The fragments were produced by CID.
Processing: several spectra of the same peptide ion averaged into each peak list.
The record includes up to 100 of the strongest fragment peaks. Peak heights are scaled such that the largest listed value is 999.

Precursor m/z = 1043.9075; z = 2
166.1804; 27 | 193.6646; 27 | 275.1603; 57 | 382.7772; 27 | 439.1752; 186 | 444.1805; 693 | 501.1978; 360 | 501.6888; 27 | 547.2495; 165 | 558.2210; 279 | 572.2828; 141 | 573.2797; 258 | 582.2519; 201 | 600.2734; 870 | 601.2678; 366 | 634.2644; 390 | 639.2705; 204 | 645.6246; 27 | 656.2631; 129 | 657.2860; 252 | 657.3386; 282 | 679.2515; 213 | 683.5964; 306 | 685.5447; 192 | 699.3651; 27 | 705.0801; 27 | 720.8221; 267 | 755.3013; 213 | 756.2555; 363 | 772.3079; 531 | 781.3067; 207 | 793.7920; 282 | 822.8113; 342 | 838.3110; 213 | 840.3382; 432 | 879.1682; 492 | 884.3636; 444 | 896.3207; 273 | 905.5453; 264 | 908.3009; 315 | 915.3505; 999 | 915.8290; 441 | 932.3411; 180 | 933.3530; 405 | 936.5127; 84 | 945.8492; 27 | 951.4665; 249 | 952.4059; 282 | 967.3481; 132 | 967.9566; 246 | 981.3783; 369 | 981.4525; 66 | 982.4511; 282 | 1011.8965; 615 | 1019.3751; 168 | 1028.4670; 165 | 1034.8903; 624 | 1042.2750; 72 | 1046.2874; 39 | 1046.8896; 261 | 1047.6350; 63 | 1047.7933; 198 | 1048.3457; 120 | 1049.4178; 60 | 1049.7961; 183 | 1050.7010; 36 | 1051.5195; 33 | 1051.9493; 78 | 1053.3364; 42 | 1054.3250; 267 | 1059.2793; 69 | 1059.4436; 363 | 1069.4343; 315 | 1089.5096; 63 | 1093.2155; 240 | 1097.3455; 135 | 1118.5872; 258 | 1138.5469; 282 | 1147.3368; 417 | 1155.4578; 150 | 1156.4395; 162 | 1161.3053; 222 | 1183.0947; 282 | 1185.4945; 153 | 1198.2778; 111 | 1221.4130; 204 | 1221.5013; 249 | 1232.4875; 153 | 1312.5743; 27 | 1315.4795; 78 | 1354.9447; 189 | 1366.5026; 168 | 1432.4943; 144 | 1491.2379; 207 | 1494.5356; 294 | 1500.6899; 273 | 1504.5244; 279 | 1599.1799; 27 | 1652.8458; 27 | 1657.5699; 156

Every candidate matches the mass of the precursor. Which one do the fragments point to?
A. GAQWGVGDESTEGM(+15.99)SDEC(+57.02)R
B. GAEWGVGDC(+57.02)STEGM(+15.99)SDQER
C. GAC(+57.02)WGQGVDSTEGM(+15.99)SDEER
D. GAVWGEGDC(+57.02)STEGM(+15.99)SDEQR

(B)
The counts of b and y ions that match are 2 for A, 16 for B, 2 for C and 12 for D.

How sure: confident, 99%
Fragment matches:
b4	444.18
b5	501.20
y4	547.25
b6-H2O	582.25
b6	600.27
b6 isotope	601.27
y5	634.26
b7-H2O	639.27
b7	657.29
b8	772.31
y6	781.31
y14^2	793.79
y7	838.31
y16^2	915.35
b9	932.34
y8	967.35
p-CH4SO^2	1011.90
b10	1019.38
p-H2O^2	1034.89
y10	1155.46
y11	1315.48
y12-CH4SO	1366.50